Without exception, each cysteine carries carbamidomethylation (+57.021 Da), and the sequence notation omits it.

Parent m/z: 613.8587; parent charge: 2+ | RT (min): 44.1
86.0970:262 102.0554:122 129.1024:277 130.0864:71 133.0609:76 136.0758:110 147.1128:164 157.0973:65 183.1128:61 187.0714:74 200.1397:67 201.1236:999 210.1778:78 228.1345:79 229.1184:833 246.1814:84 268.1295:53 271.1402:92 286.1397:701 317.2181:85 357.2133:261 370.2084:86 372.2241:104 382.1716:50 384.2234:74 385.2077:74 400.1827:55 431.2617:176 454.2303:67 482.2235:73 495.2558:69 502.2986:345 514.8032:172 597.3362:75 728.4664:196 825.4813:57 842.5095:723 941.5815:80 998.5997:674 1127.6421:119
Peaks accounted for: 147.1128 = y1 +K, 246.1814 = y2 +V, 317.2181 = y3 +A, 431.2617 = y4 +N, 502.2986 = y5 +A, 728.4664 = y7 +IL, 842.5095 = y8 +N, 941.5815 = y9 +V, 998.5997 = y10 +G, 1127.6421 = y11 +E, 229.1184 = b2 +VE, 286.1397 = b3 +G, 385.2077 = b4 +V, 129.1024 = y1-H2O, 130.0864 = y1-NH3, 825.4813 = y8-NH3, 268.1295 = b3-H2O, 482.2235 = b5-NH3, 201.1236 = a2, 357.2133 = a4, 157.0973 = GV internal, 187.0714 = EG internal, 200.1397 = NI-CO internal, 228.1345 = NI internal, 271.1402 = GVN internal, 370.2084 = LANA internal, 384.2234 = GVNI internal, 400.1827 = EGVN internal, 86.0970 = imm L/I, 102.0554 = imm E
ID: VEGVNILANAVK - very high, 99%
Modified residues: none
Theoretical neutral mass: 1225.7030 Da
Precursor mass error: -0.2 ppm
Matched intensity: 89%
Cleavages seen: 10 of 11
Protein match: Chaperonin GroEL (groEL, Q0KDR7)
Location: 17-28
Protein's organism: Cupriavidus necator

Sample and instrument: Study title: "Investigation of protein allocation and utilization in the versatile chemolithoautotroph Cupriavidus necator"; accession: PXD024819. Species: Cupriavidus necator H16. The proteins were cleaved with trypsin. The peptide ions were fragmented by HCD; the mass spectrometer was Q Exactive HF.